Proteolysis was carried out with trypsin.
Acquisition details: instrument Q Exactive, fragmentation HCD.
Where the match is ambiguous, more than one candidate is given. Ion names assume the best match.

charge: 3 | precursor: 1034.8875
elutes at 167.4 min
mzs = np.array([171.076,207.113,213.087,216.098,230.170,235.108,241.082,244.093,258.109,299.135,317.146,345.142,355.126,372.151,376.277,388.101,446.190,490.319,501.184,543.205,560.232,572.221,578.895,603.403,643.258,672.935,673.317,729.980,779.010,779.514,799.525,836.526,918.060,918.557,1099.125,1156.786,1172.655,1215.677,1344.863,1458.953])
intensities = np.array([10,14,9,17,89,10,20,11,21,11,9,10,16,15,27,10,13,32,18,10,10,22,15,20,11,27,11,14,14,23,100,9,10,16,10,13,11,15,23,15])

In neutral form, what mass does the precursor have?
3101.641 Da, the result of (m/z minus 1.00728) times 3.

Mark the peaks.
376.277 is y1 +K(+229.16) | 490.319 is y2 +N | 603.403 is y3 +L | 799.525 is y5 +PV | 1156.786 is y6 +K(+229.16) | 578.895 is y6^2+ | 1344.863 is y8 +ST | 672.935 is y8^2+ | 779.010 is y10^2+ +VL | 836.526 is y11^2+ +D | 918.060 is y12^2+ +Y | 1215.677 is y17^2+ | 317.146 is b3 +TSQ | 446.190 is b4 +E | 560.232 is b5 +N | 673.317 is b6 +I | 171.076 is b2-H2O | 299.135 is b3-H2O | 543.205 is b5-NH3 | 207.113 is SF-CO internal | 216.098 is SQ internal | 235.108 is SF internal | 244.093 is EN internal | 258.109 is QE internal | 345.142 is SQE internal | 372.151 is QEN internal | 230.170 is cleaved tag | 779.514 is y10^2+ 13C | 918.557 is y12^2+ 13C

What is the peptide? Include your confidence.
1. TSQENISFETMYDVLSTK(+229.16)PVLNK(+229.16) | very high

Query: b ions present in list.
b3, b4, b5 and b6.

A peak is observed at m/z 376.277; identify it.
The peak at m/z 376.277 is assigned to y1, which represents the last residue (K), charge 1+.

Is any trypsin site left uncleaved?
Zero.

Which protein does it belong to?
Acid ceramidase (ASAH1, Q13510), residues 344 to 366.